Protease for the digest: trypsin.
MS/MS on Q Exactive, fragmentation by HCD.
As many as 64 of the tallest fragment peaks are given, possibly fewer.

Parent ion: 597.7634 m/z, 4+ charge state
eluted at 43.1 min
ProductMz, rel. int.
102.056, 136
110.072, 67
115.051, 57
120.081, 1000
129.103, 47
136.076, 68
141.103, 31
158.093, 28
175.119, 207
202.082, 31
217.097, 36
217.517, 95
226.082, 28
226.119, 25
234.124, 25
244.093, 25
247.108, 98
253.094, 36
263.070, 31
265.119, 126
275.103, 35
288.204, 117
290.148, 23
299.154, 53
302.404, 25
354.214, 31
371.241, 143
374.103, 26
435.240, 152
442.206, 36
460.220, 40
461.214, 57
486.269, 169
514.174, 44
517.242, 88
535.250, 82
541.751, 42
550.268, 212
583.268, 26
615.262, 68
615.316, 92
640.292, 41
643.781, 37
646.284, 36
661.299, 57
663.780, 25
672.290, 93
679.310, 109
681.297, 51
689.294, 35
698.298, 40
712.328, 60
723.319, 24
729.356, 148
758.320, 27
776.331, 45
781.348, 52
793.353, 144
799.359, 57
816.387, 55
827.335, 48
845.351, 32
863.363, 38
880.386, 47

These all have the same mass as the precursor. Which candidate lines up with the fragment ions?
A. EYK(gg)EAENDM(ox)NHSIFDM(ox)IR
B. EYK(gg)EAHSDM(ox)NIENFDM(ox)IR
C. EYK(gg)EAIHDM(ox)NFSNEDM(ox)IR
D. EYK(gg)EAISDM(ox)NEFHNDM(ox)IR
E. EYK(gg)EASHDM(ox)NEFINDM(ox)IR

Option C, EYK(gg)EAIHDM(ox)NFSNEDM(ox)IR. Matched b and y ion counts: 5 for A, 5 for B, 9 for C, 5 for D and 5 for E.

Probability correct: 0.99
Annotated peaks: 102.06 = a1 | 110.07 = imm. H | 120.08 = imm. F | 136.08 = imm. Y | 158.09 = y1-NH3 | 175.12 = y1 | 202.08 = SN internal | 226.08 = NE-H2O internal | 244.09 = NE internal | 253.09 = HD internal | 263.07 = DM(ox) internal | 265.12 = a2 | 275.10 = b2-H2O | 288.20 = y2 | 371.24 = y3-CH4SO | 435.24 = y3 | 486.27 = y4-CH4SO | 514.17 = HDM(ox)N internal | 517.24 = b3-H2O | 535.25 = b3 | 541.75 = b8-H2O 2+ | 550.27 = y4 | 615.26 = b9-H2O 2+ | 646.28 = b4-H2O | 661.30 = y5-H2O | 672.29 = b10-H2O 2+ | 679.31 = y5 | 681.30 = b10 2+ | 729.36 = y6-CH4SO | 776.33 = y6-NH3 | 793.35 = y6 | 816.39 = y7-CH4SO | 863.36 = y7-NH3 | 880.39 = y7